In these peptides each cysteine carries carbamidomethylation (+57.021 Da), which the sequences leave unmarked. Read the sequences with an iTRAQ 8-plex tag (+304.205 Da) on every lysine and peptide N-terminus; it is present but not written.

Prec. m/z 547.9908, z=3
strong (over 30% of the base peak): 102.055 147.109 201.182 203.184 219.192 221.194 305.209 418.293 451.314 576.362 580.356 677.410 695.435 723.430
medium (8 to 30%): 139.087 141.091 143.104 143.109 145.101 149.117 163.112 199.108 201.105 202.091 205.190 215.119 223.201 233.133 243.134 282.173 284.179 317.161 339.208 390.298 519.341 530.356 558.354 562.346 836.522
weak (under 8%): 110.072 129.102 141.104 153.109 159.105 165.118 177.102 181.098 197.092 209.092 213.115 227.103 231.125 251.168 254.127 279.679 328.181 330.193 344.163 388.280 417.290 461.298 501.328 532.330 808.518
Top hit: ITGFLEPEK (confidence 0.99)
Mods: only the fixed ones
Elemental formula: C62[13C]14H124N16[15N]2O21
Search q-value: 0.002
Observed mass: 1640.951 Da
Residues whose order the peaks leave open: none
Matched peaks:
- imm. E, 102.055
- y2-NH3++, 282.173
- tag ion, 305.209
- y3++, 339.208
- a1, 390.298
- b1, 418.293
- y1, 451.314
- b2-H2O, 501.328
- b2, 519.341
- b3-H2O, 558.354
- y2-H2O, 562.346
- b3, 576.362
- y2, 580.356
- y3, 677.410
- a4, 695.435
- b4, 723.430
- a5, 808.518
- b5, 836.522

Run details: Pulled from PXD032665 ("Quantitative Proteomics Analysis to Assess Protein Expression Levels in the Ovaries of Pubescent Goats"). The biological source of the sample is Capra hircus. Conditions of this sample: strain: Anhui white goat; material: ovary; itraq mix: prepubertal and pubertal ovaries. Protease used: trypsin. Mass spectrometer: Q Exactive HF.